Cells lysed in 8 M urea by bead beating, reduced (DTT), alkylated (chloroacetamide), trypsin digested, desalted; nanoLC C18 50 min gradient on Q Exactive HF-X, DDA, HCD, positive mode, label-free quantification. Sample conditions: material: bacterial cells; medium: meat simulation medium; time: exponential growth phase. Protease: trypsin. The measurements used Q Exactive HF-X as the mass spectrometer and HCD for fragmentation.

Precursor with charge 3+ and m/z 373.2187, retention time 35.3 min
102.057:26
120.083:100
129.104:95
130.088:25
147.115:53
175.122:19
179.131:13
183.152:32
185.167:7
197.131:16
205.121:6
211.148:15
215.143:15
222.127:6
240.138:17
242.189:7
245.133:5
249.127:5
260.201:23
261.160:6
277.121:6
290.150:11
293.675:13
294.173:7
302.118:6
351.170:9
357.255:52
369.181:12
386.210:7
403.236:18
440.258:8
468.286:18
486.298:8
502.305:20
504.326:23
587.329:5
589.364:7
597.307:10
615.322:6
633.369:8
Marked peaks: 147.115 = y1 | 260.201 = y2 | 357.255 = y3 | 179.131 = y3++ | 486.298 = y4 | 633.369 = y5 | 386.210 = b3 | 129.104 = y1-H2O | 130.088 = y1-NH3 | 242.189 = y2-H2O | 468.286 = y4-H2O | 240.138 = b2-NH3 | 369.181 = b3-NH3 | 615.322 = b5-NH3 | 183.152 = int. PI-CO | 211.148 = int. PI | 249.127 = int. FE-CO | 277.121 = int. FE | 102.057 = E immonium | 120.083 = F immonium
Candidate peptides: {"QKEVFEPIK": "very strong, 99%"}
Molecular formula: C52H84N12O15
Calculated mass: 1116.6179 Da
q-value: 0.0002
Species: Brochothrix thermosphacta
Measured neutral mass: 1116.634 Da